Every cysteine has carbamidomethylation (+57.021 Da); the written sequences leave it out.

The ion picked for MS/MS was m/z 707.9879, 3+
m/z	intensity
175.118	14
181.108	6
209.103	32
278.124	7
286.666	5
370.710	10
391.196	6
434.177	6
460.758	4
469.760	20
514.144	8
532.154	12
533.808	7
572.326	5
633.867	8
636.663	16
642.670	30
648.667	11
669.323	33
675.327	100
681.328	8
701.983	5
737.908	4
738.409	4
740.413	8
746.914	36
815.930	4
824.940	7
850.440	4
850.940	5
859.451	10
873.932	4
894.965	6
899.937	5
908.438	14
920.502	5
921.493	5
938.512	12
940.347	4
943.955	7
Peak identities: 175.118 y1 +R | 572.326 y5 | 286.666 y5^2+ | 740.413 y7 +PA | 370.710 y7^2+ | 938.512 y9 +PT | 469.760 y9^2+ | 533.808 y10^2+ +K | 633.867 y12^2+ +SL | 746.914 y14^2+ +PE | 873.932 y16^2+ +SS(+79.97) | 209.103 b2 +HA | 920.502 y9-H2O | 921.493 y9-NH3 | 460.758 y9-H2O^2+ | 737.908 y14-H2O^2+ | 824.940 y16-H3PO4^2+ | 908.438 y17-H3PO4^2+ | 943.955 y18-H3PO4^2+ | 278.124 b3-H3PO4 | 532.154 b5-H3PO4 | 181.108 a2 | 675.327 precursor-H3PO4^3+ | 701.983 precursor-H2O^3+ | 738.409 y14-H2O^2+ M+1
Best hit: HAS(+79.97)SS(+79.97)PESLKPTPAPGSRR
Confidence in the match: 80%
Lower-ranked matches: HAS(+79.97)S(+79.97)SPESLKPTPAPGSRR, 10%
Localization is not certain.
Protein: Serine/arginine repetitive matrix protein 2 (Srrm2, Q8BTI8)
Observed mass: 2120.942 Da

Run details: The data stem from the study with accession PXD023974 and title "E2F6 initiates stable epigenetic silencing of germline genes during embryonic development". The sample is from Mus musculus. Recorded for this sample: strain: E14TG2a embryonic stem cells; material: nuclear extract; genotype: 3xHA-E2F6 expressing; treatment: anti-HA immunoprecipitation. Spectrometer: Q Exactive Plus.